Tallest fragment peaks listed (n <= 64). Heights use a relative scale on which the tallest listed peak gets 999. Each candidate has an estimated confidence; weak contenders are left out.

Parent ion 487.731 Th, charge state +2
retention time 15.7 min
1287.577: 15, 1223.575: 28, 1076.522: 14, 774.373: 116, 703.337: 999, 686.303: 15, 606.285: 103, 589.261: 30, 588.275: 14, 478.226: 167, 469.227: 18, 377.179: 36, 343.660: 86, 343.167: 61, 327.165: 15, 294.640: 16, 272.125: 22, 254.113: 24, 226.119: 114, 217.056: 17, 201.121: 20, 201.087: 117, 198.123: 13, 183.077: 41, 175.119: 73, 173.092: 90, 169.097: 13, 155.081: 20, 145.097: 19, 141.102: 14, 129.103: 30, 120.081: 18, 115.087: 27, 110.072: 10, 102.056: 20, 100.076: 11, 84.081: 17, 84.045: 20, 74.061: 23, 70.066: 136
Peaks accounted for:
175.119	y1 +R
377.179	y3 +SD
478.226	y4 +T
606.285	y5 +Q
703.337	y6 +P
774.373	y7 +A
201.087	b2 +EA
272.125	b3 +A
588.275	y5-H2O
589.261	y5-NH3
294.640	y5-H2O²⁺
343.167	y6-H2O²⁺
343.660	y6-NH3²⁺
183.077	b2-H2O
254.113	b3-H2O
102.056	a1
173.092	a2
141.102	internal-AP-CO
169.097	internal-AP
198.123	internal-PQ-CO
226.119	internal-PQ
327.165	internal-PQT
70.066	Imm-P
74.061	Imm-T
84.045	Imm-E-H2O
Suggested sequence: EAAPQTSDR, very high
Elemental formula: C38H63N13O17
Calculated mass: 973.4465 Da
Bonds covered: 6 of 8
Source protein: NAC-alpha domain-containing protein 1 (NACAD, O15069)
Protein positions: 446-454

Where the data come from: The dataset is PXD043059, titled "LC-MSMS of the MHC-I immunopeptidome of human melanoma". The biological source of the sample is Homo sapiens. Recorded for this sample: extract: MHC class I immunoprecipitated peptides. Protease: none. The measurements were made on orbitrap.